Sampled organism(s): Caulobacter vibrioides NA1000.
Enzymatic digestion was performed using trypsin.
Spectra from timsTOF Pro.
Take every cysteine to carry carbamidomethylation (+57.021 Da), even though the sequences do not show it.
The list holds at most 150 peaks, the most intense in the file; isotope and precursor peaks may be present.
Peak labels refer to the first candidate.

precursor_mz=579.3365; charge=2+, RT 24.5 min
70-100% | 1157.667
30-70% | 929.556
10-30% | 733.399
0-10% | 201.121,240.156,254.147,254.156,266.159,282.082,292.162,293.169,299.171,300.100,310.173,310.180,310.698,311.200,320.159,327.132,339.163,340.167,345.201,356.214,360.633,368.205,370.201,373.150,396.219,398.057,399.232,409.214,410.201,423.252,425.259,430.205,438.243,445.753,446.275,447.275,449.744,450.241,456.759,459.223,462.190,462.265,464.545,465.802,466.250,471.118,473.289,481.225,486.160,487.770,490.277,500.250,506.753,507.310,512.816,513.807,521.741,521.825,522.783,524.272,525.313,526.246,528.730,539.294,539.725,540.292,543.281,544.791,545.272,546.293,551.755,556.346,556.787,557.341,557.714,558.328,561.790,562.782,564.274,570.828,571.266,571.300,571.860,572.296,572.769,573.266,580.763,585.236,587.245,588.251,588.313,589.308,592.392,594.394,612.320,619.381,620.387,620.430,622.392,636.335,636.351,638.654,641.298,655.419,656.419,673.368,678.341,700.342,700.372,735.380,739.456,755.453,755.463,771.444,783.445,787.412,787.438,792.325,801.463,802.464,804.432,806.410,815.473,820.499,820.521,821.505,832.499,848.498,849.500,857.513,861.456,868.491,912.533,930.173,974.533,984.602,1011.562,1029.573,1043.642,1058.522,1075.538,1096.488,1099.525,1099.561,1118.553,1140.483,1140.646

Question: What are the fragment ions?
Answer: 310.173 [y2 +YK], 619.381 [y5 +PVI], 832.499 [y7 +GR], 929.556 [y8 +P], 521.825 [y9^2 +I], 539.294 [b5], 636.351 [b6 +P], 368.205 [b7^2 +V], 848.498 [b8 +I], 1011.562 [b9 +Y], 815.473 [y7-NH3], 912.533 [y8-NH3], 201.121 [a2], 820.499 [a8], 570.828 [p-NH3^2], 1157.667 [p], 620.387 [int PGRPVI], 849.500 [b8 isotope]

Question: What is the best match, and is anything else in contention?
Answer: DIPGRPVIYK
Match confidence: 0.99
Other candidates: none in contention

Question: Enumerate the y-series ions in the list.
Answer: y2, y5, y7, y8 and y9.

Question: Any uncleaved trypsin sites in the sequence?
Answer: No, none.

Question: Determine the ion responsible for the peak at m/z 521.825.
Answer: m/z 521.825 = y9^2; the last 9 residues (IPGRPVIYK), charge 2+.

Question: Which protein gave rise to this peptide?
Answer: Beta-barrel assembly machine (BAM) protein BamB (bamB, A0A0H3C8T6), residues 317 to 326.